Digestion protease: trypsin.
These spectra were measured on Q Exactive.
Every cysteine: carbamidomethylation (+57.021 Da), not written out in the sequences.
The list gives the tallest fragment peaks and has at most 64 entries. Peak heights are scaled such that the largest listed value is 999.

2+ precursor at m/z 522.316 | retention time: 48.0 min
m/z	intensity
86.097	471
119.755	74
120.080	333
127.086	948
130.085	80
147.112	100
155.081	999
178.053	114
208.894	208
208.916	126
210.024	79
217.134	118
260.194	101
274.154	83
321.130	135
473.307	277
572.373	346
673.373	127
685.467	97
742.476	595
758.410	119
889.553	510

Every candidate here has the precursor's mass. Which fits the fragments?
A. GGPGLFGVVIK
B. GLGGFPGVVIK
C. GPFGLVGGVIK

Option: C; peptide: GPFGLVGGVIK. Totals of matched b and y ions: 2 for A, 2 for B and 8 for C.

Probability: 99%
Peak labels: 86.097: immonium L/I; 120.080: immonium F; 127.086: a2; 130.085: y1-NH3; 147.112: y1; 155.081: b2; 260.194: y2; 274.154: a3; 473.307: y5; 572.373: y6; 685.467: y7; 742.476: y8; 889.553: y9